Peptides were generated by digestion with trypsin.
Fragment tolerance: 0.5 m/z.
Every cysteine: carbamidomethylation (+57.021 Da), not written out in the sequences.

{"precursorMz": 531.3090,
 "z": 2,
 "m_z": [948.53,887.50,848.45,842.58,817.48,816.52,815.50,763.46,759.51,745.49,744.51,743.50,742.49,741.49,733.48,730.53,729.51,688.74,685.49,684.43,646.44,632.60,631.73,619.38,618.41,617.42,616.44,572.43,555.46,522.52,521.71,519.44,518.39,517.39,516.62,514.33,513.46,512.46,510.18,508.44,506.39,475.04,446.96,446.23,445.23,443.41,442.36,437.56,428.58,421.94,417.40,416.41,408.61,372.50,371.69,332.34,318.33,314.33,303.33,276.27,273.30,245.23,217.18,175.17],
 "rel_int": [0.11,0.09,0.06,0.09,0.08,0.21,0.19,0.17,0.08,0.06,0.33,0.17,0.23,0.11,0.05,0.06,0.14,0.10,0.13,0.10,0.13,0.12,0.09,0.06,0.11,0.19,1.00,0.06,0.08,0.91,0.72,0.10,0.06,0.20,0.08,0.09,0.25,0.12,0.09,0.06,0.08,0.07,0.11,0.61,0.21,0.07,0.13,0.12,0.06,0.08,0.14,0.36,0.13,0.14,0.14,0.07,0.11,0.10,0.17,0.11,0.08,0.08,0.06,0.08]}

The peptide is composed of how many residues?
9 amino acid residues.

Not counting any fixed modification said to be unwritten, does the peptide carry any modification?
Modifications to report: none.

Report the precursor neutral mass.
From (m/z − 1.00728) × 2 we get 1060.603 Da.

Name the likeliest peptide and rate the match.
LGFQSLIQR
Certainty: 0.99
Runners-up: none

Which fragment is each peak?
175.17 y1, 303.33 y2, 318.33 b3, 416.41 y3, 417.40 y3 13C, 446.23 b4 or y7 2+, 475.04 y8 2+, 522.52 p-H2O 2+, 616.44 y5, 617.42 y5 13C, 646.44 b6, 741.49 b7-H2O, 742.49 b7-NH3, 744.51 y6, 745.49 y6 13C, 759.51 b7, 887.50 b8, 948.53 y8

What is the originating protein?
Myotubularin phosphatase domain-containing protein (A0A8W8MJA8), residues 441 to 449 (shared; other genes: 9).

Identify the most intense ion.
The m/z 616.44 peak is y5, meaning the last 5 residues (SLIQR), charge 1+.

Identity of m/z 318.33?
m/z 318.33 is b3: the first 3 residues (LGF), charge 1+.